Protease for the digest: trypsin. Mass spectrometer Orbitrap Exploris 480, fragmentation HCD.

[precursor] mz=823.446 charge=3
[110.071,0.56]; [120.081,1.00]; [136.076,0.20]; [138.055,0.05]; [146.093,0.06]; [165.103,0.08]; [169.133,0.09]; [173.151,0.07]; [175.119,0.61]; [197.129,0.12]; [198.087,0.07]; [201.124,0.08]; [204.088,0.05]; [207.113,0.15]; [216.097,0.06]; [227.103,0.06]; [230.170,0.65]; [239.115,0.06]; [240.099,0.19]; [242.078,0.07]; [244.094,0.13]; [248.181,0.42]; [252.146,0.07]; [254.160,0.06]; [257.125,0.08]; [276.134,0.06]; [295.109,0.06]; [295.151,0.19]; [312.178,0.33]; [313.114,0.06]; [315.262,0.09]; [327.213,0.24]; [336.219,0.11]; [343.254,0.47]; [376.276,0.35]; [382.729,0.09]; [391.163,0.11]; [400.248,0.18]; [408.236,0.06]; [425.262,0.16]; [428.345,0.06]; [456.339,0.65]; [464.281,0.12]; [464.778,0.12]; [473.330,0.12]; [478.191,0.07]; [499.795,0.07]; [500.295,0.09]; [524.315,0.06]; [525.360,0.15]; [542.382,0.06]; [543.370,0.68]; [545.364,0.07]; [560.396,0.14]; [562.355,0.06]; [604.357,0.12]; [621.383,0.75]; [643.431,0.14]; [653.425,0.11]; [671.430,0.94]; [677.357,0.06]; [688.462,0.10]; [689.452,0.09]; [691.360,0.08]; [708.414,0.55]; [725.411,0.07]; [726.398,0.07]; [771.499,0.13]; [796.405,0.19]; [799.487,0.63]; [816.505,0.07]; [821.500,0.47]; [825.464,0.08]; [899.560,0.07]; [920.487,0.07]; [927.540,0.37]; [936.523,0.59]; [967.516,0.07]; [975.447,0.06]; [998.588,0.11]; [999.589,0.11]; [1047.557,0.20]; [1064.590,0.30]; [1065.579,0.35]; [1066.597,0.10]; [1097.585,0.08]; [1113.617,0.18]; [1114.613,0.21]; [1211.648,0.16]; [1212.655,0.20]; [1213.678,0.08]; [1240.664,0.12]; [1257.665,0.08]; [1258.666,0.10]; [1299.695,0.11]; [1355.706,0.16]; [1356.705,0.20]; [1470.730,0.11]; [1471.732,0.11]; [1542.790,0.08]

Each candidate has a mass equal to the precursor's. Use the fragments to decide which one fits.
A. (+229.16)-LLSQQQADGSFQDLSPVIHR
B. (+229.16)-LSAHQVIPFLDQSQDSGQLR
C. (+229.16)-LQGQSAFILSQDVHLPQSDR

Answer A: (+229.16)-LLSQQQADGSFQDLSPVIHR. The b and y ions that match come to 20 for A, 2 for B and 2 for C.

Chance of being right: 0.90
Annotated peaks:
m/z 110.071: imm(H)
m/z 120.081: imm(F)
m/z 169.133: int(PV-CO)
m/z 175.119: y1
m/z 197.129: int(PV)
m/z 198.087: int(SQ-H2O)
m/z 201.124: int(LS)
m/z 216.097: int(SQ)
m/z 230.170: cleaved tag
m/z 244.094: int(QD)
m/z 257.125: int(QQ)
m/z 276.134: int(FQ)
m/z 295.151: y2-NH3
m/z 312.178: y2
m/z 315.262: a1
m/z 343.254: b1
m/z 391.163: int(FQD)
m/z 408.236: y3-NH3
m/z 425.262: y3
m/z 428.345: a2
m/z 456.339: b2
m/z 478.191: int(SFQD)
m/z 525.360: b3-H2O
m/z 543.370: b3
m/z 604.357: y5-NH3
m/z 621.383: y5
m/z 643.431: a4
m/z 653.425: b4-H2O
m/z 671.430: b4
m/z 708.414: y6
m/z 799.487: b5
m/z 821.500: y7
m/z 927.540: b6
m/z 936.523: y8
m/z 998.588: b7
m/z 999.589: b7 isotope
m/z 1047.557: y9-NH3
m/z 1064.590: y9
m/z 1113.617: b8
m/z 1114.613: b8 isotope
m/z 1211.648: y10
m/z 1212.655: y10 isotope
m/z 1257.665: b10
m/z 1258.666: b10 isotope
m/z 1355.706: y12
m/z 1356.705: y12 isotope
m/z 1470.730: y13
m/z 1471.732: y13 isotope